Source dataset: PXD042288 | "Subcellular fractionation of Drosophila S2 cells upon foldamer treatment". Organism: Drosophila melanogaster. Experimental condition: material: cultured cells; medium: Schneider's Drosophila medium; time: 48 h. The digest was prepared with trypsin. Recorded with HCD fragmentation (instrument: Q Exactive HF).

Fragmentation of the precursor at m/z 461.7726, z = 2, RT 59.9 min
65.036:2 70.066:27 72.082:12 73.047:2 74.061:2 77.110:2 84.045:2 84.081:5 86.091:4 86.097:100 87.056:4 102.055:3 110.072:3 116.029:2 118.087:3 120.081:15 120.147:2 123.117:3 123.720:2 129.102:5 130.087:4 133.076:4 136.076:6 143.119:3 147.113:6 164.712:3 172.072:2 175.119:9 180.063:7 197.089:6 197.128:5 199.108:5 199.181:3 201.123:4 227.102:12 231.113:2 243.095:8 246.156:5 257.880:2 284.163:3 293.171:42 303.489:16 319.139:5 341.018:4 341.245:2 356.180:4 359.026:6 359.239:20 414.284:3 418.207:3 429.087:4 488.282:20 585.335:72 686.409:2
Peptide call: (pyro)-QLLPELAR (secure)
PTMs: cyclisation to pyroglutamate on the N-terminus | Chemical formula: C42H71N11O12 | Calculated mass: 921.5284 Da | Explained intensity: 65% | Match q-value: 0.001 | Neutral mass: 921.531 Da | Residues whose order the peaks leave open: Q1-L3
Assigned peaks: y(1) 175.12 | y(2) 246.16 | y(3) 359.24 | y(4) 488.28 | y(5) 585.34 | y(5)++ 293.17 | y(5)-H2O++ 284.16 | a(1) 84.05 | a(2) 197.13 | internal PE-CO 199.11 | internal PE 227.10 | P immonium 70.07 | L/I immonium 86.10 | E immonium 102.06